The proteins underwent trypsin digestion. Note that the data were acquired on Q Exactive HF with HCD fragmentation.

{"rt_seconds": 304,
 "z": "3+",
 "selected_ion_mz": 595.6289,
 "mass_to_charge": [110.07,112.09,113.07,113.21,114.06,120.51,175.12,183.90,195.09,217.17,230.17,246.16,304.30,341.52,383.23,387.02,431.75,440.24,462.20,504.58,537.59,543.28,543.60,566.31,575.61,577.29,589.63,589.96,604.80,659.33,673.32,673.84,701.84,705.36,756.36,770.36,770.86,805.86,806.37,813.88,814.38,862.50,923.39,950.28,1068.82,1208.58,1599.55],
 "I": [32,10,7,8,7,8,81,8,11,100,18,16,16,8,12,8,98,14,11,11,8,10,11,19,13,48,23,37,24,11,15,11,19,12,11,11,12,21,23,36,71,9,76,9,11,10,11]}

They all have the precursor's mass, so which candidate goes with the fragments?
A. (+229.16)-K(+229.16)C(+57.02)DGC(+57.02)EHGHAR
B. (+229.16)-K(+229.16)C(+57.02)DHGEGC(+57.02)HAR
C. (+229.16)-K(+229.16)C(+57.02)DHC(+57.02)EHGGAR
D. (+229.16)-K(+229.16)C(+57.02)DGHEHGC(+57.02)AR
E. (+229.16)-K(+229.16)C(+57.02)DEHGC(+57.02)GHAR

A, that is, (+229.16)-K(+229.16)C(+57.02)DGC(+57.02)EHGHAR.

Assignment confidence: secure
Labelled peaks:
175.12,y1 +R
246.16,y2 +A
440.24,y4 +GH
577.29,y5 +H
923.39,y8 +GC(+57.02)E
462.20,y8^2
862.50,b3 +(+229.16)-K(+229.16)C(+57.02)D
431.75,b3^2
1208.58,b6 +GC(+57.02)E
604.80,b6^2
673.32,b7^2 +H
701.84,b8^2 +G
770.36,b9^2 +H
589.63,prec-H2O^3
589.96,prec-NH3^3
195.09,internal-HG
110.07,Imm-H
112.09,Imm-R-NH3
230.17,intact tag
770.86,b9^2 isotope